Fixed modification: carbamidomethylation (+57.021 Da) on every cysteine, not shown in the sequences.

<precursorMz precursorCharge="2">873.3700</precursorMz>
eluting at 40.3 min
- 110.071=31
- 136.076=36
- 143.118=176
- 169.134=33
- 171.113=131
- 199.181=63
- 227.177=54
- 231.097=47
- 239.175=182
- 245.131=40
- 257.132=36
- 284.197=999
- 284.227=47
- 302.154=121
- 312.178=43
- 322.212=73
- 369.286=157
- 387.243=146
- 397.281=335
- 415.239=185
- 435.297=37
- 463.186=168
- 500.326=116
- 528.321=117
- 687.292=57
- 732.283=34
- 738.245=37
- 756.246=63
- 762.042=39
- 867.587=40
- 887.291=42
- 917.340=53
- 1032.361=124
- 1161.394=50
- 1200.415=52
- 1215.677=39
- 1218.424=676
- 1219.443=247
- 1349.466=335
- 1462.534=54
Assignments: 110.07 (imm. H) | 143.12 (a(2)) | 171.11 (b(2)) | 199.18 (int. II-CO) | 227.18 (int. II) | 245.13 (int. IM) | 284.20 (b(3)) | 302.15 (int. IMG) | 369.29 (a(4)) | 397.28 (b(4)) | 415.24 (int. IIMG) | 463.19 (y(4)) | 500.33 (a(5)) | 528.32 (b(5)) | 917.34 (y(8)) | 1032.36 (y(9)) | 1161.39 (y(10)) | 1200.42 (y(11)-H2O) | 1218.42 (y(11)) | 1349.47 (y(12))
Proposed peptides:
#1 GIIIMGEDDDSHPSEM (prob. 0.99)
Modified residues: none
Formula: C71H112N18O29S2
Calculated monoisotopic mass: 1744.7284 Da
Error: -1.7 ppm
From protein: PITH domain-containing protein 1 (PITHD1, Q9GZP4)
Protein positions: 90-105
Measured neutral mass: 1744.725 Da

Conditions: The sample is from Homo sapiens. Fragmentation mode: HCD.